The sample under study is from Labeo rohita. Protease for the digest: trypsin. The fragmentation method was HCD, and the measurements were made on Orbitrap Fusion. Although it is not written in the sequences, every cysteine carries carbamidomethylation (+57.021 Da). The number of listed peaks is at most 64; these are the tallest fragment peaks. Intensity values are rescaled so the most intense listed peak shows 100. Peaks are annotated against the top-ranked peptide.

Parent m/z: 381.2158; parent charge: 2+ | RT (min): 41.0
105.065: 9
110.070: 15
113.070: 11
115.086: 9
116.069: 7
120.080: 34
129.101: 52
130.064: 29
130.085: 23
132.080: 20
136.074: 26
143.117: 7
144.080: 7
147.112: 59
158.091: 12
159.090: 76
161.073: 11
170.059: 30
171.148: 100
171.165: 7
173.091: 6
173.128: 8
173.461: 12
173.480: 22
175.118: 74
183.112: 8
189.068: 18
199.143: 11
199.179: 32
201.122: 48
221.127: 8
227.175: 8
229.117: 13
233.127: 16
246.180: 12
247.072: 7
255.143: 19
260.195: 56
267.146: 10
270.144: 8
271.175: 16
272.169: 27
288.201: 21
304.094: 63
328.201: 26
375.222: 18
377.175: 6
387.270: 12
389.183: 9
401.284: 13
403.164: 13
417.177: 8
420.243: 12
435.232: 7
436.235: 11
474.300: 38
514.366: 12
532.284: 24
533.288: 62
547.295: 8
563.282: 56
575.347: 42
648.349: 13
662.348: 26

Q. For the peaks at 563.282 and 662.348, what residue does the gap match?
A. They sit 99.066 apart, and that matches valine (V) (residue mass 99.068).

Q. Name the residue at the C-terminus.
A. K, that is, lysine.

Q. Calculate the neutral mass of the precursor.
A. Taking the proton mass 1.00728 off the m/z and then multiplying by 2 gives 760.417 Da.

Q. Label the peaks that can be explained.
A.
129.101	y1-H2O
130.085	y1-NH3
147.112	y1
171.148	a2
199.143	b2
260.195	y2
304.094	internal GMD
375.222	y3
403.164	internal VGMD
417.177	internal GMDL
563.282	y5
662.348	y6

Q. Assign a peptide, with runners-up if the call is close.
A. VVGMDLK - almost certain